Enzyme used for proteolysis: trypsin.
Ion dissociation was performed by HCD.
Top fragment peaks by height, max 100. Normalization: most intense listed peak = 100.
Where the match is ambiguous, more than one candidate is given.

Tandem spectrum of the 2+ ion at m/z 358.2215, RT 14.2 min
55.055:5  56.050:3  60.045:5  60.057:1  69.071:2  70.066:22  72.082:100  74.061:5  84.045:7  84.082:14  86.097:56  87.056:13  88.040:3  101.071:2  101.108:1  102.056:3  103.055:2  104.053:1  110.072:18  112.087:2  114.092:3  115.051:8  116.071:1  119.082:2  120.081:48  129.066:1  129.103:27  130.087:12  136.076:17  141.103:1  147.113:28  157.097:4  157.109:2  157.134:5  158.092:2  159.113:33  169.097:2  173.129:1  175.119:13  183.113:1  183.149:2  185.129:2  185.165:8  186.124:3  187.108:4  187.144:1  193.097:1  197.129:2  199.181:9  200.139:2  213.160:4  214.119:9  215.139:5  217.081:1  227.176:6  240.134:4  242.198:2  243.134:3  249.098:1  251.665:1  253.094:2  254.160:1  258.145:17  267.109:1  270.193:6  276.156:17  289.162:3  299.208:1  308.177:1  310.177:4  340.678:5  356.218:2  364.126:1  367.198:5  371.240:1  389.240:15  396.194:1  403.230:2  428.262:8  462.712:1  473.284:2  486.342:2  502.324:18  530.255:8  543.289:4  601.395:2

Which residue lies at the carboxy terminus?
K, that is, lysine.

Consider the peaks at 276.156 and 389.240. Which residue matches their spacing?
Gap 113.084: leucine or isoleucine (L/I), residue mass 113.084.

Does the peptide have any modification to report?
No, nothing to report.

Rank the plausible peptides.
{"GGVIIEK": "good, 95%"}

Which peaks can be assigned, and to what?
72.082 -> imm(V); 84.045 -> imm(E-H2O); 84.082 -> imm(K-NH3); 86.097 -> imm(L/I); 87.056 -> a2; 101.108 -> imm(K); 102.056 -> imm(E); 115.051 -> b2; 129.103 -> y1-H2O; 130.087 -> y1-NH3; 147.113 -> y1; 157.097 -> internal GV; 185.165 -> internal VI-CO; 186.124 -> a3; 199.181 -> internal II-CO; 213.160 -> internal VI; 214.119 -> b3; 215.139 -> internal IE-CO; 227.176 -> internal II; 243.134 -> internal IE; 251.665 -> y4 2+; 258.145 -> y2-H2O; 276.156 -> y2; 356.218 -> internal IIE; 389.240 -> y3; 502.324 -> y4; 601.395 -> y5